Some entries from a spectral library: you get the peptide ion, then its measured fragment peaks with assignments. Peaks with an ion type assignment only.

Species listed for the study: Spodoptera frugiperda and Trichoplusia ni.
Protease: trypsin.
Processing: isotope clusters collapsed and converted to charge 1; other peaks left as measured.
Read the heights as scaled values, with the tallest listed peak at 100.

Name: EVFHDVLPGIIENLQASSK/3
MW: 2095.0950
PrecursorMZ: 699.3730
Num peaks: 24
110.072 25 imm H
120.081 48 imm F
129.102 19 y(1)-H2O
147.113 18 y(1)
155.082 38 int PG
201.124 16 a(2)
215.103 46 int DV
268.167 20 int LPG
321.177 28 y(3)
392.215 31 y(4)
520.272 25 y(5)
610.260 17 b(5)-H2O
628.271 38 b(5)
633.357 16 y(6)
709.326 19 b(6)-H2O
727.339 67 b(6)
747.400 43 y(7)
812.420 100 a(7)
822.415 22 b(7)-H2O
840.424 89 b(7)
876.436 64 y(8)
989.521 44 y(9)
994.498 54 b(9)
1107.580 25 b(10)
Confidence: 99%

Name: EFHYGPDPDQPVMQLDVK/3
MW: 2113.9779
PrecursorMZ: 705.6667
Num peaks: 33
110.072 44 imm H
120.081 22 imm F
129.102 33 y(1)-H2O
130.086 22 y(1)-NH3
136.076 55 imm Y
147.113 38 y(1)
169.134 41 int PV-CO
185.092 14 int PD-CO
197.129 30 int PV
213.087 78 int PD
244.093 31 int DQ
246.181 39 y(2)
260.107 32 int MQ
301.129 13 int HY
341.146 47 int PDQ
357.176 14 int QLD
396.166 37 b(3)-H2O
414.177 69 b(3)
456.229 18 int QPVM
474.292 13 y(4)
488.218 15 int MQLD
577.241 22 b(4)
602.351 13 y(5)
616.248 25 b(5)-H2O
634.262 19 b(5)
684.341 32 int PVMQLD
733.392 54 y(6)
828.330 49 b(7)-H2O
832.461 24 y(7)
846.340 56 b(7)
929.513 100 y(8)
1058.417 20 b(9)
1186.479 13 b(10)
Confidence: 99%

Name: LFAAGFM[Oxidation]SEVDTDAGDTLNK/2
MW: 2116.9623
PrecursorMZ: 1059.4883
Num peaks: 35
120.081 43 imm F
129.102 15 y(1)-H2O
147.113 8 y(1)
200.103 7 int AAG
219.113 7 int FA
233.165 43 a(2)
235.075 7 int M[Oxidation]S
244.129 8 y(2)-NH3
261.159 100 b(2)
276.134 13 int AGF
290.150 7 int FAA
295.111 6 int FM[Oxidation]
316.150 5 int SEV
332.197 48 b(3)
347.171 9 int FAAG
352.132 7 int GFM[Oxidation]
364.117 6 int M[Oxidation]SE
374.239 14 y(3)
423.166 7 int AGFM[Oxidation]
432.261 8 a(5)
460.255 6 b(5)
475.287 28 y(4)
590.317 6 y(5)
647.337 18 y(6)
718.375 28 y(7)
833.400 11 y(8)
934.447 22 y(9)
1031.461 6 y(10)-H2O
1049.475 32 y(10)
1148.542 22 y(11)
1277.586 8 y(12)
1364.617 23 y(13)
1447.652 10 y(14)-CH4SO
1511.655 5 y(14)
1651.738 8 y(16)-CH4SO
Confidence: 99%

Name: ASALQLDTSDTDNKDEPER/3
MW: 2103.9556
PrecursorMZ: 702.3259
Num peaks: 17
131.082 17 a(2)
141.066 15 b(2)-H2O
159.077 18 b(2)
175.119 60 y(1)
212.103 100 b(3)-H2O
214.155 19 int LQ-CO
217.082 16 int DT
230.114 30 b(3)
242.150 35 int LQ
401.215 53 y(3)
530.258 48 y(4)
645.281 32 y(5)
1305.555 34 y(11)
1406.599 52 y(12)
1521.636 54 y(13)
1634.713 46 y(14)
1745.744 60 y(15)-NH3
Confidence: 99%